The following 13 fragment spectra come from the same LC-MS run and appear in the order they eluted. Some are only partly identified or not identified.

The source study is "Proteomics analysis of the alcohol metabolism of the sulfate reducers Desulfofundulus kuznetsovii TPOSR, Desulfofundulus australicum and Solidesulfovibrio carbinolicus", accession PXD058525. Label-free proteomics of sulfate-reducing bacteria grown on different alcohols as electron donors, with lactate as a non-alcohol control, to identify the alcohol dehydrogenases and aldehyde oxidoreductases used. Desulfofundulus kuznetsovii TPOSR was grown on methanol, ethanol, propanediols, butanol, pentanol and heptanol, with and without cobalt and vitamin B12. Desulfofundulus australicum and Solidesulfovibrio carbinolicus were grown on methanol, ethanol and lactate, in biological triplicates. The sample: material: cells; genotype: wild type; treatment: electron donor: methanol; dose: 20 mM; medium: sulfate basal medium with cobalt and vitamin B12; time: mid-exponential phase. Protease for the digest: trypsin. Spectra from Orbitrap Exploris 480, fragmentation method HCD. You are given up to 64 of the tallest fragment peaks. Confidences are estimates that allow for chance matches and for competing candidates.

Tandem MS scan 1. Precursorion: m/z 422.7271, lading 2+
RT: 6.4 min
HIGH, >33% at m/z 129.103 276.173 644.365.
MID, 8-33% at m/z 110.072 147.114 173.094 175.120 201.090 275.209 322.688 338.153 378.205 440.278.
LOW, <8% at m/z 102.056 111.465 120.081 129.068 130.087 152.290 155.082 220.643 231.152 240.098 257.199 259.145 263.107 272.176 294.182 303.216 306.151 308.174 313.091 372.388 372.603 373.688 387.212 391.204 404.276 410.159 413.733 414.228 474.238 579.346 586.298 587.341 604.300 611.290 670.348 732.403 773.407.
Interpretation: AEGFHKR
Certainty: 0.95
Modified residues: none
Calculated monoisotopic mass: 843.4351 Da
Order not fixed by the main ion series: none
Marked peaks: 102.06: immonium E, 110.07: immonium H, 120.08: immonium F, 173.09: a2, 175.12: y1, 201.09: b2, 240.10: b3-H2O, 294.18: y4²⁺, 303.22: y2, 322.69: y5²⁺, 378.21: y6-H2O²⁺, 387.21: y6²⁺, 440.28: y3, 587.34: y4, 644.37: y5, 670.35: b6, 773.41: y6

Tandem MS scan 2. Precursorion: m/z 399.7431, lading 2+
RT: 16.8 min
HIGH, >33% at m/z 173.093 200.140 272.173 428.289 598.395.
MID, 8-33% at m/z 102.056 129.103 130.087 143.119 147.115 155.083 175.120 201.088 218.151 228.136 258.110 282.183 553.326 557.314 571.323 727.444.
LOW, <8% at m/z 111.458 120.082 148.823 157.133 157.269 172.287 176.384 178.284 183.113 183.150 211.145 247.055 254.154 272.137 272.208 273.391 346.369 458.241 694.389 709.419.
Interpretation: AEGIPLAK
Certainty: 0.95
Modified residues: none
Calculated monoisotopic mass: 797.4647 Da
Order not fixed by the main ion series: P5-L6
Marked peaks: 102.06: immonium E, 129.10: y1-H2O, 130.09: y1-NH3, 147.12: y1, 173.09: a2, 200.14: y2-H2O, 201.09: b2, 218.15: y2, 258.11: b3, 282.18: PLA internal, 428.29: y4, 598.40: y6, 727.44: y7

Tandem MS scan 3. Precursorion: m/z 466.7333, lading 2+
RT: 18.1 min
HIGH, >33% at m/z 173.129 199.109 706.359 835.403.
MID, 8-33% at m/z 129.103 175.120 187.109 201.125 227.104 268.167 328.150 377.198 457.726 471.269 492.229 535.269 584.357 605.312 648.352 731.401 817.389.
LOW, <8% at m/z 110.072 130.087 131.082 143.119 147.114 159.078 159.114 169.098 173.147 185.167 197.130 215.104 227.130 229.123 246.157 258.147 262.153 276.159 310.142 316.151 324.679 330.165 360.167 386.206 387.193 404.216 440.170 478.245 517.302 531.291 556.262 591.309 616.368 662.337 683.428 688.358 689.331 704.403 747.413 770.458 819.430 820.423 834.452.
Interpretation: no reliable match

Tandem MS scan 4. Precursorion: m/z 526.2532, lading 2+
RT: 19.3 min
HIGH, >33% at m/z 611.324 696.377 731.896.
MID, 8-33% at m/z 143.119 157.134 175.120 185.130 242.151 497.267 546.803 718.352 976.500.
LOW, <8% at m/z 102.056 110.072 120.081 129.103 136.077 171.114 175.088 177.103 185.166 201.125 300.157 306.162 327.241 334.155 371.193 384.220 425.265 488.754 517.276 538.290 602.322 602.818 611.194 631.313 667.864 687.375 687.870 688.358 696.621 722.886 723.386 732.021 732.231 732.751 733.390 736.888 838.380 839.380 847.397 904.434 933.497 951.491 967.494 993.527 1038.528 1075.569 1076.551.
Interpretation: FWSNPSTGR
Certainty: 0.80
Marked peaks: 120.08: immonium F, 175.12: y1, 306.16: a2, 334.16: b2, 517.28: y5, 631.31: y6, 718.35: y7, 904.43: y8
Probable second peptide in the scan: LAGIEVPERGEHIR, 3+, precursor 525.96. Ions: 185.13: b2, 242.15: b3, 425.27: y3, 611.32: y5, 993.53: y8

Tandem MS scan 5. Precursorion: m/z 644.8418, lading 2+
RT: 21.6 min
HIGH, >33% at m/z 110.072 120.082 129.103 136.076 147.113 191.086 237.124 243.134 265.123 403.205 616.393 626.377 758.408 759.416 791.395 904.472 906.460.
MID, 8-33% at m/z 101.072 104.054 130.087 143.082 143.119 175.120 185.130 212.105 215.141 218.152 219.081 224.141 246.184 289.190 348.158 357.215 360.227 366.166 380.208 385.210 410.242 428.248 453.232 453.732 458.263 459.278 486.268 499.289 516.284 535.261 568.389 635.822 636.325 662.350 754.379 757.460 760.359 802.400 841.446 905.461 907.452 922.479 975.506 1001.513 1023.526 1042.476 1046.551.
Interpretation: IEAAIETVSAER
Certainty: 0.90
Modified residues: none
Calculated monoisotopic mass: 1287.6670 Da
Order not fixed by the main ion series: I1-E2, T7-E11
Marked peaks: 175.12: y1, 215.14: a2, 243.13: b2, 357.22: a4, 385.21: b4, 636.33: prec-NH3²⁺, 662.35: y6, 791.40: y7, 904.47: y8, 975.51: y9, 1046.55: y10

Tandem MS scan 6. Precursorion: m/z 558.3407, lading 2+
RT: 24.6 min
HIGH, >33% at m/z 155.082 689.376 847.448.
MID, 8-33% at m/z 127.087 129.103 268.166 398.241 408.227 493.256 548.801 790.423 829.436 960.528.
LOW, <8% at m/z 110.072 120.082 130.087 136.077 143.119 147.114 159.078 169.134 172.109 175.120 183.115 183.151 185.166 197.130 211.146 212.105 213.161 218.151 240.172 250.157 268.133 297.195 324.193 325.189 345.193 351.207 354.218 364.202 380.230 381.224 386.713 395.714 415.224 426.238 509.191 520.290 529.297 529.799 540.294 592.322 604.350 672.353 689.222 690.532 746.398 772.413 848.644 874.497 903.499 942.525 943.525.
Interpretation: no confident match
A peptide near this m/z would explain some peaks: GPLGTPVGGGFR, 2+, precursor 557.81. Ions: 155.08: b2, 175.12: y1, 268.17: b3, 325.19: b4, 592.32: y6, 689.38: y7, 790.42: y8, 847.45: y9, 960.53: y10

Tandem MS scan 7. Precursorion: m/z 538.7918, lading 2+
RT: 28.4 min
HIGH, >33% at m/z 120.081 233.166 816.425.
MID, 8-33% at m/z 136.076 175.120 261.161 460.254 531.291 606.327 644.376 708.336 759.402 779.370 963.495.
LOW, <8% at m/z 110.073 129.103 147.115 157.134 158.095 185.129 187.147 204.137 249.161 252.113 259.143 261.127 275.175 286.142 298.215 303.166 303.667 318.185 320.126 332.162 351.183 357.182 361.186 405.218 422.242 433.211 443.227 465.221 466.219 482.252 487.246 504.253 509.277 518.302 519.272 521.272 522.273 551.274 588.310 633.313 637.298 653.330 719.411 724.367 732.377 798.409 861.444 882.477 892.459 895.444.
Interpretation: LFGDIAVGER
Certainty: 0.99
Modified residues: none
Calculated monoisotopic mass: 1075.5662 Da
Order not fixed by the main ion series: G8-E9
Marked peaks: 120.08: immonium F, 157.13: IA-CO internal, 158.10: y1-NH3, 175.12: y1, 185.13: IA internal, 233.17: a2, 261.16: b2, 286.14: GDI internal, 318.19: b3, 320.13: FGD internal, 357.18: GDIA internal, 361.19: y3, 405.22: a4, 433.21: b4, 443.23: y4-NH3, 460.25: y4, 482.25: y9²⁺, 531.29: y5, 644.38: y6, 759.40: y7, 798.41: y8-H2O, 816.43: y8, 963.50: y9

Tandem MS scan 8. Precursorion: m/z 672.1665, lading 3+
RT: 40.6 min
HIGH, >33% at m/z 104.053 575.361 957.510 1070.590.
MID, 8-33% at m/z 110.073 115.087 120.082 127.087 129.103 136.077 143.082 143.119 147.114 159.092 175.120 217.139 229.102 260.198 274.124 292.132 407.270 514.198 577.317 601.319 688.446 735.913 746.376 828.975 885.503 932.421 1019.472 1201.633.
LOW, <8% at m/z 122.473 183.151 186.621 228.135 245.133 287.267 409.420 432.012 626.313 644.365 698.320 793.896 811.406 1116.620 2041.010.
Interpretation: none found

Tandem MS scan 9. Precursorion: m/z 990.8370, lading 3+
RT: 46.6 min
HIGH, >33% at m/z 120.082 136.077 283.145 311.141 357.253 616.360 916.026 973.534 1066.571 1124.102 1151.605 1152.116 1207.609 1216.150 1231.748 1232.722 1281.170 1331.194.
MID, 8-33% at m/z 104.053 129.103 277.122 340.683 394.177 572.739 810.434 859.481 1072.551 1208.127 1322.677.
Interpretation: FYTEQGNWDLVGNNTPVFFLRDPLK
Certainty: 0.60
Marked peaks: 120.08: immonium F, 129.10: y1-H2O, 136.08: immonium Y, 283.15: a2, 311.14: b2, 357.25: y3, 394.18: b3-H2O, 616.36: y10²⁺, 1151.61: y20²⁺, 1152.12: y20²⁺ iso1

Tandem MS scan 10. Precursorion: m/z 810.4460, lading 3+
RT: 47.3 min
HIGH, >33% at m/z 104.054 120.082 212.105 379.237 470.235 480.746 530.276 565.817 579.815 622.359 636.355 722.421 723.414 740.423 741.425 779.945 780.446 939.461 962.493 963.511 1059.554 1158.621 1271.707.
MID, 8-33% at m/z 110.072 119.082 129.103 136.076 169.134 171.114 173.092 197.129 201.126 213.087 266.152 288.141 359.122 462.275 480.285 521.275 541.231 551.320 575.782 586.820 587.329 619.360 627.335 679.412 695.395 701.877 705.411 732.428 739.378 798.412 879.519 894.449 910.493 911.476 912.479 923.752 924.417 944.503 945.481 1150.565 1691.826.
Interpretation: unidentified

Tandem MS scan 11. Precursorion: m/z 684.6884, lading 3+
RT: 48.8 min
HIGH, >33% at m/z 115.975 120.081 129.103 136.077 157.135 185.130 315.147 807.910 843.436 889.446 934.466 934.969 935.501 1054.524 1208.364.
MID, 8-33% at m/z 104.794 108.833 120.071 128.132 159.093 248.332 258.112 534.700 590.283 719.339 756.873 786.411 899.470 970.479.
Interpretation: LAADAVEAFFKGLEAGETGR
Certainty: 0.60
Marked peaks: 120.08: immonium F, 157.14: a2, 185.13: b2, 258.11: AAD internal, 719.34: y7, 889.45: y9, 934.47: y18²⁺

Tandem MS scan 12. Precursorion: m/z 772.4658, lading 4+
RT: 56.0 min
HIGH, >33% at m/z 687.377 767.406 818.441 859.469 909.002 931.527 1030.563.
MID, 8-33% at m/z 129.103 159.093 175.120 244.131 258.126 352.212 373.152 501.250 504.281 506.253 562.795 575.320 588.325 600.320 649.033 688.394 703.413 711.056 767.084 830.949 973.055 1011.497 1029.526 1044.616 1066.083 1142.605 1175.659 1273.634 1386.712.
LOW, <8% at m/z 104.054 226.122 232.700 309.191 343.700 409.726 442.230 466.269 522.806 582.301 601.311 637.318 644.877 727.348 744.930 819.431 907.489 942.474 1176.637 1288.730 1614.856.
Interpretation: unassigned
A peptide near this m/z would explain some peaks: WADKVGGDISIMLLDKASLER, 3+, precursor 773.08. Ions: 175.12: y1, 373.15: b3, 504.28: y4, 703.41: y6, 818.44: y7, 931.53: y8, 942.47: b9, 1288.73: y11, 1386.71: b13

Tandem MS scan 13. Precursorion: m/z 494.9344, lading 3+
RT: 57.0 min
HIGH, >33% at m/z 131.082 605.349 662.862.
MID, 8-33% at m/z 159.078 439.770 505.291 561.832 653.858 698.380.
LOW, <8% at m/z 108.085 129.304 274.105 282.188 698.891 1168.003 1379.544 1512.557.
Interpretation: unassigned